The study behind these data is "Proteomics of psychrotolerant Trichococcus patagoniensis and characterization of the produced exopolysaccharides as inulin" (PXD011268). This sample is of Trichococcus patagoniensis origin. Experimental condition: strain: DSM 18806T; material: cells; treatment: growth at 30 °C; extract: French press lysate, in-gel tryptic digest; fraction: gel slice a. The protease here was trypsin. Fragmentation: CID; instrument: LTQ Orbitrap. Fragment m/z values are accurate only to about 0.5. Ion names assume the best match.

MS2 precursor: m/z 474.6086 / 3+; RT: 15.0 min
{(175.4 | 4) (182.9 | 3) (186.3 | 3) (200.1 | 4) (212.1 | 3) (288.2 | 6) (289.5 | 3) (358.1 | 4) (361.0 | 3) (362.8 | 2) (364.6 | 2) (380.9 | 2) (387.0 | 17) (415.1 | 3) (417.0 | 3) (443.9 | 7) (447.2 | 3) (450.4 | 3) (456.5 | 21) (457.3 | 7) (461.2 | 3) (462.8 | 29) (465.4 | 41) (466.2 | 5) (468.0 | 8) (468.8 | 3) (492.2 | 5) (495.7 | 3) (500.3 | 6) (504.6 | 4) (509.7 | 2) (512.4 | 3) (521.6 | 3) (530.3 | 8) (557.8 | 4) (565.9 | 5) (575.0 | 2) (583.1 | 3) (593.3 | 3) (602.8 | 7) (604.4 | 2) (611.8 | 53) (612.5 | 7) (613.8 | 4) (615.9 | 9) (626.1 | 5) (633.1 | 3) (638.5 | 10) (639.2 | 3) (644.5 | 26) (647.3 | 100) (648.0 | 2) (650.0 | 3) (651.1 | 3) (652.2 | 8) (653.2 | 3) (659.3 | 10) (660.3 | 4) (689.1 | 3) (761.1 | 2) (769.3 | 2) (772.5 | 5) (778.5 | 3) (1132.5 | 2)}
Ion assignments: y4 at 500.3; y6 at 644.5; y7 at 772.5; y9^2 at 465.4; y10^2 at 530.3; y11^2 at 611.8; y12^2 at 647.3; b2 at 200.1; b4 at 492.2; b5 at 593.3; b7 at 778.5; y12-18^2 at 638.5; y7^2 or y3 at 387.0
What it could be:
  KAYETGKGSIIVR (0.99)
Calculated monoisotopic mass: 1420.8038 Da
Backbone bonds with an ion: 8 of 12
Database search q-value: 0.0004
Species: Trichococcus patagoniensis
Precursor neutral mass: 1420.804 Da
Stretches of unproven order: G8-S9, I10-R13